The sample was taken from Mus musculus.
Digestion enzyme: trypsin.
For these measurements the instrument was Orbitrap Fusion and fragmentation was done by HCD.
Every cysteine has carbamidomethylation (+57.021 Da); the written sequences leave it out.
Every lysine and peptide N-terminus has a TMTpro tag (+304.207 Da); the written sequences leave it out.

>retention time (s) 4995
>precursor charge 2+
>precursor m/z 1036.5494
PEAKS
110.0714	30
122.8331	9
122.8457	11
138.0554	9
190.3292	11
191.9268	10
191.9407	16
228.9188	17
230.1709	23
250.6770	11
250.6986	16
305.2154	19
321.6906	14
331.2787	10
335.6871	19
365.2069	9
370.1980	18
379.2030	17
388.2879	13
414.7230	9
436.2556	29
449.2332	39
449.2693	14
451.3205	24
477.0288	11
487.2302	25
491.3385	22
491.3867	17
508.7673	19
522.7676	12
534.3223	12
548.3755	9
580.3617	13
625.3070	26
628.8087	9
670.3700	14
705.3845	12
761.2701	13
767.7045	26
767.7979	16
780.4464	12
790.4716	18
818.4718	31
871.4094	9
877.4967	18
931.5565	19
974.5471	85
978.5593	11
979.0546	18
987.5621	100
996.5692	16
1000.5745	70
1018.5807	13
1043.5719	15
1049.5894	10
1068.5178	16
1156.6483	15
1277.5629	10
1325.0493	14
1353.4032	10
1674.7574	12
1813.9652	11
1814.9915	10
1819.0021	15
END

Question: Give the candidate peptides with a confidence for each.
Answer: TQNGLLS[+79.9663]PPAEEK, near certain

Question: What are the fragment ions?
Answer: y1 at 451.32, y2 at 580.36, y4 at 780.45, y5 at 877.50, y6 at 974.55, b2 at 534.32, b4 at 705.38, b5 at 818.47, b6 at 931.56, y7-H3PO4 at 1043.57, y8-H3PO4 at 1156.65, b7-H3PO4 at 1000.57, a5 at 790.47, precursor-H3PO4^2 at 987.56, tag ion at 305.22

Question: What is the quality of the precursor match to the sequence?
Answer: m/z calculated: 1036.5497. Resulting error: -0.3 ppm.